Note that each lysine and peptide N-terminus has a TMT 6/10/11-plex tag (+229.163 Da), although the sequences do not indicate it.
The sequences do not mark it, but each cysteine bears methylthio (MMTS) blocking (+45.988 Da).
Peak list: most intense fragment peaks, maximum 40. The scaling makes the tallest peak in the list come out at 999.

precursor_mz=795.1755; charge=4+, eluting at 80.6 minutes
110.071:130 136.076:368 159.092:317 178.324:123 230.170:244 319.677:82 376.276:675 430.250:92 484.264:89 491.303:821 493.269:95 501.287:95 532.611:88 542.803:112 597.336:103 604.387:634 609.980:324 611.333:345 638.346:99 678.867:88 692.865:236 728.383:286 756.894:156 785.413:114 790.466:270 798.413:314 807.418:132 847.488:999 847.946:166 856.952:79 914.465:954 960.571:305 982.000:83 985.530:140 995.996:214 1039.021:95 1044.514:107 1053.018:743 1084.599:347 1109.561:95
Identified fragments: 376.276 [y1 +K] | 491.303 [y2 +D] | 604.387 [y3 +L] | 790.466 [y4 +W] | 847.488 [y5 +G] | 960.571 [y6 +I] | 430.250 [b2 +AE] | 501.287 [b3 +A] | 638.346 [b4 +H] | 319.677 [b4²⁺] | 785.413 [b5 +F] | 985.530 [b7 +SL] | 493.269 [b7²⁺] | 1084.599 [b8 +V] | 542.803 [b8²⁺] | 611.333 [b9²⁺ +H] | 692.865 [b10²⁺ +Y] | 728.383 [b11²⁺ +A] | 756.894 [b12²⁺ +G] | 807.418 [b13²⁺ +T] | 856.952 [b14²⁺ +V] | 914.465 [b15²⁺ +D] | 609.980 [b15³⁺] | 995.996 [b16²⁺ +Y] | 1053.018 [b17²⁺ +N] | 1109.561 [b18²⁺ +I] | 484.264 [b7-H2O²⁺] | 847.946 [b14-H2O²⁺] | 1044.514 [b17-NH3²⁺] | 110.071 [H immonium] | 136.076 [Y immonium] | 159.092 [W immonium] | 230.170 [tag ion]
Candidate peptides:
  AEAHFSLVHYAGTVDYNIIGWLDK (prob. 99%)
PTMs: only the fixed ones
Precursor mass error: +0.9 ppm
Bonds covered: 21 of 23
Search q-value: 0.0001
Protein match: Myosin-4 (Myh4, Q5SX39)
Residues: 576-599
Taxon: Mus musculus
Order taken from the database: A1-E2, S6-L7

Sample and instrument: Derived from Mus musculus. The sample: strain: C57BL/6J; material: quadriceps muscle; extract: TiO2 phosphopeptide enrichment (acetyl-lysine flow-through); sex: male; mixed groups: young, aged, aged + Corylin, pooled reference. For digestion, trypsin was used. Instrument: Orbitrap Fusion Lumos.